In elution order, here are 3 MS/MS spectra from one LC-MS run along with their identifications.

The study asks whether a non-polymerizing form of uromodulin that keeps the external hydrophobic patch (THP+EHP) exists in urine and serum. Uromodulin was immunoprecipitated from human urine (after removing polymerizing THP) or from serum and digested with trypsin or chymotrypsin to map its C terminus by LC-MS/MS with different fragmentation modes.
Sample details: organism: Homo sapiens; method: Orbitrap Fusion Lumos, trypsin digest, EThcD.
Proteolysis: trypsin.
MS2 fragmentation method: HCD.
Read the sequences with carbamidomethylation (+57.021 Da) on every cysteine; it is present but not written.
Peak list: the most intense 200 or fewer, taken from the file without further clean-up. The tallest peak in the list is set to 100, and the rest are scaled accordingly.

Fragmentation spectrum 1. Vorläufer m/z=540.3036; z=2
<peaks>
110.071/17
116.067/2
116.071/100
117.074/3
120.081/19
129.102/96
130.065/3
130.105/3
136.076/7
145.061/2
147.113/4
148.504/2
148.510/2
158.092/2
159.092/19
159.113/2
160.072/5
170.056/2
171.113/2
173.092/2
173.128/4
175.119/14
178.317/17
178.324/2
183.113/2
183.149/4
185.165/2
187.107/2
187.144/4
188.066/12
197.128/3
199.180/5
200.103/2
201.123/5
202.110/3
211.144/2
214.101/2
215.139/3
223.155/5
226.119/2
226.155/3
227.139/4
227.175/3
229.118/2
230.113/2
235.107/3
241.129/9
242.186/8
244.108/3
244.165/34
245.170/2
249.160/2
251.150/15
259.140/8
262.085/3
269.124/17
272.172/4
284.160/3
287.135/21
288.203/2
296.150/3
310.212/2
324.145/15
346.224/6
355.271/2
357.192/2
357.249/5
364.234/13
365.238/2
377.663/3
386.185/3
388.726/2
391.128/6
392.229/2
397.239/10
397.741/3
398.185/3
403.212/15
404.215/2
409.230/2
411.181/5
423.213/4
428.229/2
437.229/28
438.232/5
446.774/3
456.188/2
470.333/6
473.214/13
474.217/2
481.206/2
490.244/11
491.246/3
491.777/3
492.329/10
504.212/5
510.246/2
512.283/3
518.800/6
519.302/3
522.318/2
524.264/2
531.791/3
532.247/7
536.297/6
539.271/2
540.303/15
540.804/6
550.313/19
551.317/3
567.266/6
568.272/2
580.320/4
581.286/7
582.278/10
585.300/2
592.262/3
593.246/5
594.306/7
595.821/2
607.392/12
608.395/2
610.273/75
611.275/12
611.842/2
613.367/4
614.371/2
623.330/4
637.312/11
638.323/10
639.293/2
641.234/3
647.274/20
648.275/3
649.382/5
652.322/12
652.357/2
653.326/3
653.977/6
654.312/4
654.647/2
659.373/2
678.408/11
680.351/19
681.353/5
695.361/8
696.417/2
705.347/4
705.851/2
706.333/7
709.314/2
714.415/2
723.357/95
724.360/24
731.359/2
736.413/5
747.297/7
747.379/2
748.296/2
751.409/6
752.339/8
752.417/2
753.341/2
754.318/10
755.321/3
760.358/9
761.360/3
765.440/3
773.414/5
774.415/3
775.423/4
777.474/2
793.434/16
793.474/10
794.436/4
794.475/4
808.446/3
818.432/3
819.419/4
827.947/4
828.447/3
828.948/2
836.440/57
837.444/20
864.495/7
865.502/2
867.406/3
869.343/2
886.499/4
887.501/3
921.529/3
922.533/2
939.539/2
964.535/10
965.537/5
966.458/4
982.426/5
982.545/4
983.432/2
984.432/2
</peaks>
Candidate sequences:
1) [+43.0058]-GSVWHIIKP (confidence 0.85)
2) anything else (confidence 0.15)
Mods: carbamylation on the N-terminus
Monoisotopic mass: 1078.5924 Da
Explained intensity: 54%
Observed mass: 1078.593 Da
Marked peaks: 110.07 imm(H), 116.07 y(1), 117.07 y(1)+i, 159.09 imm(W), 159.11 SV-28 internal, 160.07 a(2), 170.06 b(2)-18, 187.11 SV internal, 188.07 b(2), 199.18 II-28 internal, 223.16 HI-28 internal, 226.16 y(2)-18, 227.14 y(2)-17, 227.18 II internal, 242.19 IK internal, 244.17 y(2), 245.17 y(2)+i, 251.15 HI internal, 259.14 a(3), 269.12 b(3)-18, 287.14 b(3), 296.15 WH-28 internal, 324.15 WH internal, 355.27 IIK internal, 357.25 y(3), 364.23 HII internal, 365.24 HII internal+i, 388.73 y(6)-17^2, 397.24 y(6)^2, 397.74 y(6)^2+i, 423.21 VWH internal, 437.23 WHI internal, 438.23 WHI internal+i, 446.77 y(7)^2, 470.33 y(4), 473.21 b(4), 474.22 b(4)+i, 492.33 HIIK internal, 510.25 SVWH internal, 531.79 precursor-17^2, 536.30 VWHI internal, 540.30 precursor^2, 540.80 precursor^2+i, 550.31 WHII internal, 551.32 WHII internal+i, 582.28 a(5), 592.26 b(5)-18, 607.39 y(5), 608.40 y(5)+i, 610.27 b(5), 611.28 b(5)+i, 695.36 a(6), 705.35 b(6)-18, 723.36 b(6), 724.36 b(6)+i, 793.47 y(6), 794.48 y(6)+i, 808.45 a(7), 818.43 b(7)-18, 836.44 b(7), 837.44 b(7)+i, 964.54 b(8), 965.54 b(8)+i

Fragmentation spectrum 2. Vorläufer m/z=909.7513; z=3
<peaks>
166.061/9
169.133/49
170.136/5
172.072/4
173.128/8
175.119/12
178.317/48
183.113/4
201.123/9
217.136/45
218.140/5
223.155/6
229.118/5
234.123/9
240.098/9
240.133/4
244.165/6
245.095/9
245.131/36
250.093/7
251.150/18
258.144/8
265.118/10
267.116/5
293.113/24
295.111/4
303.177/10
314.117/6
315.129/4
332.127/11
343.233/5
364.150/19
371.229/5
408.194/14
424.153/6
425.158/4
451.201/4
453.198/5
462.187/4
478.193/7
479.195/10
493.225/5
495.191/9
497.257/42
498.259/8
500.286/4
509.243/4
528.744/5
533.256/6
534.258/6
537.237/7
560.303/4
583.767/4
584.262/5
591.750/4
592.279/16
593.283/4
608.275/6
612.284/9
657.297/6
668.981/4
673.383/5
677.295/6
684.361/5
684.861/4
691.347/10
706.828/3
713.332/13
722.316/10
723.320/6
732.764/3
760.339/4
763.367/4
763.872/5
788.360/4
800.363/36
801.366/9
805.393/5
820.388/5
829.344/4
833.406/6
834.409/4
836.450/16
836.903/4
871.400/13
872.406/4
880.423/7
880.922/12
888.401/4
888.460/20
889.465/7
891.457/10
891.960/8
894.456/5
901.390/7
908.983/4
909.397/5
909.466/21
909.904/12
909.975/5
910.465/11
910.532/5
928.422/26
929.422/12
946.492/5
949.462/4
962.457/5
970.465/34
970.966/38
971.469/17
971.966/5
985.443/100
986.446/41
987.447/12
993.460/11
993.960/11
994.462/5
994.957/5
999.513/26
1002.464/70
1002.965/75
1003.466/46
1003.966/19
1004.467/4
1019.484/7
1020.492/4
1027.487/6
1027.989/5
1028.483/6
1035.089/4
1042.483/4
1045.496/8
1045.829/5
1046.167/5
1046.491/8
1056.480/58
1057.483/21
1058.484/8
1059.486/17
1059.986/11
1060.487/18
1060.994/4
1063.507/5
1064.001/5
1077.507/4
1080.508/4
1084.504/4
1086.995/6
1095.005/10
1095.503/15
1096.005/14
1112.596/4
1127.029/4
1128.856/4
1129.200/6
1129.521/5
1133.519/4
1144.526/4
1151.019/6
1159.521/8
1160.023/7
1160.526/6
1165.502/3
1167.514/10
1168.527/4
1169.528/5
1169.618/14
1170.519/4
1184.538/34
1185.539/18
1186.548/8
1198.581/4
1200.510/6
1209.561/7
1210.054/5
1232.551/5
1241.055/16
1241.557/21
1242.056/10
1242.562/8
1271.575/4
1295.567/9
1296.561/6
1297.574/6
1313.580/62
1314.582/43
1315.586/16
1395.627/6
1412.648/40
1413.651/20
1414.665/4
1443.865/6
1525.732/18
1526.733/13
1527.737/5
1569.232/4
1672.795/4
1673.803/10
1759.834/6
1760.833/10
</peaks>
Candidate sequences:
1) LMYEANPM[+15.9949]SFLVEQAGGASTDGHQR as its M+2 isotope (confidence 0.99)
Mods: oxidation on M8
Monoisotopic mass: 2724.2272 Da
Explained intensity: 73%
Observed mass: 2726.232 Da (M+2 peak)
Marked peaks: 175.12 y(1), 201.12 VE-28 internal, 217.14 a(2), 218.14 a(2)+i, 229.12 VE internal, 245.10 PM[+15.9949] internal, 245.13 b(2), 265.12 YE-28 internal, 267.12 MY-28 internal, 293.11 YE internal, 295.11 MY internal, 303.18 y(2), 314.12 PM[+15.9949]S-18 internal, 315.13 EAN internal, 332.13 PM[+15.9949]S internal, 364.15 YEA internal, 408.19 b(3), 424.15 MYE internal, 425.16 MYE internal+i, 478.19 YEAN internal, 479.20 PM[+15.9949]SF internal, 493.23 y(10)^2, 495.19 MYEA internal, 497.26 y(4), 498.26 y(4)+i, 509.24 a(4), 528.74 y(11)^2, 537.24 b(4), 583.77 y(12)-18^2, 584.26 y(12)-17^2, 592.28 PM[+15.9949]SFL internal, 593.28 PM[+15.9949]SFL internal+i, 608.28 b(5), 612.28 y(5), 657.30 y(13)^2, 691.35 PM[+15.9949]SFLV internal, 706.83 y(14)^2, 713.33 y(6), 722.32 b(6), 723.32 b(6)+i, 763.37 y(15)^2, 763.87 y(15)^2+i, 800.36 y(7), 801.37 y(7)+i, 836.90 y(16)^2, 871.40 y(8), 872.41 y(8)+i, 880.42 y(17)^2, 880.92 y(17)^2+i, 928.42 y(9), 929.42 y(9)+i, 970.47 y(19)-64^2, 970.97 y(19)-64^2+i, 971.47 y(19)-64^2+2i, 971.97 y(19)-64^2+3i, 985.44 y(10), 986.45 y(10)+i, 987.45 y(10)+2i, 993.46 y(19)-18^2, 993.96 y(19)-18^2+i, 994.46 y(19)-18^2+2i, 994.96 y(19)-18^2+3i, 1002.46 y(19)^2, 1002.97 y(19)^2+i, 1003.47 y(19)^2+2i, 1003.97 y(19)^2+3i, 1027.49 y(20)-64^2, 1027.99 y(20)-64^2+i, 1028.48 y(20)-64^2+2i, 1056.48 y(11), 1057.48 y(11)+i, 1058.48 y(11)+2i, 1059.49 y(20)^2, 1059.99 y(20)^2+i, 1060.49 y(20)^2+2i, 1060.99 y(20)^2+3i, 1095.01 y(21)^2, 1095.50 y(21)^2+i, 1096.01 y(21)^2+2i, 1151.02 y(22)-17^2, 1159.52 y(22)^2, 1160.02 y(22)^2+i, 1160.53 y(22)^2+2i, 1167.51 y(12)-17, 1168.53 y(12)-17+i, 1169.53 y(12)-17+2i, 1184.54 y(12), 1185.54 y(12)+i, 1186.55 y(12)+2i, 1200.51 b(10), 1232.55 y(23)-17^2, 1241.06 y(23)^2, 1241.56 y(23)^2+i, 1242.06 y(23)^2+2i, 1242.56 y(23)^2+3i, 1295.57 b(11)-18, 1296.56 b(11)-18+i, 1297.57 y(24)-18^2, 1313.58 b(11), 1314.58 b(11)+i, 1315.59 b(11)+2i, 1395.63 b(12)-17, 1412.65 b(12), 1413.65 b(12)+i, 1414.67 b(12)+2i, 1525.73 y(15), 1526.73 y(15)+i, 1527.74 y(15)+2i, 1672.80 y(16), 1673.80 y(16)+i, 1759.83 y(17), 1760.83 y(17)+i

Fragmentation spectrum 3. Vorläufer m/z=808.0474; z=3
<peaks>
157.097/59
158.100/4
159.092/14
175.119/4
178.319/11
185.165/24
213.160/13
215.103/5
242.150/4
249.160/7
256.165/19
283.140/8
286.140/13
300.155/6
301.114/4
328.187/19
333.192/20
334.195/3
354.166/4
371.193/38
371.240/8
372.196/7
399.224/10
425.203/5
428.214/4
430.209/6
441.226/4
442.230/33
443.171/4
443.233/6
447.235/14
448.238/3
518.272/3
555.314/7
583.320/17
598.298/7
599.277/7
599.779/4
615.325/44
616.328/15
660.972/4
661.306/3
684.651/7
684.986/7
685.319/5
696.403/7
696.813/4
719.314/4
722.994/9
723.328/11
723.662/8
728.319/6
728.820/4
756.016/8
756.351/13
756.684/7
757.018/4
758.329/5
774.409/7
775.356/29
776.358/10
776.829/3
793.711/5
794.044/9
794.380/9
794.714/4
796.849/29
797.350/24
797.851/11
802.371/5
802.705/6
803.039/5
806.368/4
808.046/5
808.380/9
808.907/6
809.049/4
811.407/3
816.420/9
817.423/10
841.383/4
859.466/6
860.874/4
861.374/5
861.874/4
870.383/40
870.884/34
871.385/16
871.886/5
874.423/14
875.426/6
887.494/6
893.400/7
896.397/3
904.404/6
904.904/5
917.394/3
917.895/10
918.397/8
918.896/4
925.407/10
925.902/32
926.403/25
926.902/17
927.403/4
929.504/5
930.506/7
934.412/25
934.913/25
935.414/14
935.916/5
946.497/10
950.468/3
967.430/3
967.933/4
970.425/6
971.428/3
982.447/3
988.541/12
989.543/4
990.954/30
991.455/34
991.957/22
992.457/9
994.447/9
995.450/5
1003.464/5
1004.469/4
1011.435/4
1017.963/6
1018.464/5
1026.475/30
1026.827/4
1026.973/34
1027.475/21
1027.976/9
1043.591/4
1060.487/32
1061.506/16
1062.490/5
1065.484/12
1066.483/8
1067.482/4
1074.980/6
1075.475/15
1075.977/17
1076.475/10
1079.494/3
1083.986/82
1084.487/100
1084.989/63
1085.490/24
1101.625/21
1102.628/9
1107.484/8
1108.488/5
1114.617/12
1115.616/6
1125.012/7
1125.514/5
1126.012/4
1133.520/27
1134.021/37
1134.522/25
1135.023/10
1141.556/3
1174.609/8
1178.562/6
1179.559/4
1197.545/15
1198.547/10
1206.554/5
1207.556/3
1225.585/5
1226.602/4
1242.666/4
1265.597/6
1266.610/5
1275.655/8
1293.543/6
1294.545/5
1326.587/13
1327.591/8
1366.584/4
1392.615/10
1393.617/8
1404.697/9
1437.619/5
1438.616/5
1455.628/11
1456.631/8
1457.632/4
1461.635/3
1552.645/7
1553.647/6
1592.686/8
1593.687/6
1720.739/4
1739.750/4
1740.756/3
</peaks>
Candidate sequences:
1) [+43.0058]-LVDALQFHEEHGEVCPANWK (confidence 0.85)
2) anything else (confidence 0.15)
Mods: carbamylation on the N-terminus
Monoisotopic mass: 2421.1172 Da
Explained intensity: 74%
Observed mass: 2421.120 Da
Marked peaks: 157.10 b(1), 158.10 b(1)+i, 159.09 imm(W), 215.10 VD internal, 242.15 LQ internal, 256.17 b(2), 283.14 PAN internal, 286.14 VDA internal, 300.16 DAL internal, 333.19 y(2), 334.20 y(2)+i, 371.19 b(3), 372.20 b(3)+i, 399.22 VDAL internal, 428.21 DALQ internal, 430.21 y(3)-17, 442.23 b(4), 443.17 CPAN internal, 443.23 b(4)+i, 447.24 y(3), 448.24 y(3)+i, 518.27 y(4), 555.31 b(5), 598.30 y(5)-17, 599.28 y(10)^2, 599.78 y(10)^2+i, 615.33 y(5), 616.33 y(5)+i, 684.65 y(17)^3, 684.99 y(17)^3+i, 685.32 y(17)^3+2i, 719.31 y(12)-18^2, 722.99 y(18)^3, 723.33 y(18)^3+i, 723.66 y(18)^3+2i, 728.32 y(12)^2, 728.82 y(12)^2+i, 756.02 y(19)^3, 756.35 y(19)^3+i, 756.68 y(19)^3+2i, 757.02 y(19)^3+3i, 758.33 y(6)-17, 775.36 y(6), 776.36 y(6)+i, 796.85 y(13)^2, 797.35 y(13)^2+i, 797.85 y(13)^2+2i, 802.37 precursor-17^3, 802.71 precursor-17^3+i, 803.04 precursor-17^3+2i, 808.05 precursor^3, 808.38 precursor^3+i, 861.37 y(14)-18^2, 861.87 y(14)-18^2+i, 870.38 y(14)^2, 870.88 y(14)^2+i, 871.39 y(14)^2+2i, 871.89 y(14)^2+3i, 874.42 y(7), 875.43 y(7)+i, 904.40 b(15)^2, 904.90 b(15)^2+i, 925.41 y(15)-18^2, 925.90 y(15)-17^2, 926.40 y(15)-17^2+i, 926.90 y(15)-17^2+2i, 927.40 y(15)-17^2+3i, 934.41 y(15)^2, 934.91 y(15)^2+i, 935.41 y(15)^2+2i, 935.92 y(15)^2+3i, 950.47 b(8)-17, 982.45 y(16)-17^2, 990.95 y(16)^2, 991.46 y(16)^2+i, 991.96 y(16)^2+2i, 992.46 y(16)^2+3i, 1003.46 y(8), 1004.47 y(8)+i, 1017.96 y(17)-17^2, 1018.46 y(17)-17^2+i, 1026.48 y(17)^2, 1026.97 y(17)^2+i, 1027.48 y(17)^2+2i, 1027.98 y(17)^2+3i, 1060.49 y(9), 1074.98 y(18)-18^2, 1075.48 y(18)-17^2, 1075.98 y(18)-17^2+i, 1076.48 y(18)-17^2+2i, 1083.99 y(18)^2, 1084.49 y(18)^2+i, 1084.99 y(18)^2+2i, 1085.49 y(18)^2+3i, 1125.01 y(19)-17^2, 1125.51 y(19)-17^2+i, 1126.01 y(19)-17^2+2i, 1133.52 y(19)^2, 1134.02 y(19)^2+i, 1134.52 y(19)^2+2i, 1135.02 y(19)^2+3i, 1197.55 y(10), 1198.55 y(10)+i, 1225.59 b(10), 1326.59 y(11), 1327.59 y(11)+i, 1437.62 y(12)-18, 1438.62 y(12)-17, 1455.63 y(12), 1456.63 y(12)+i, 1457.63 y(12)+2i, 1592.69 y(13), 1593.69 y(13)+i, 1739.75 y(14), 1740.76 y(14)+i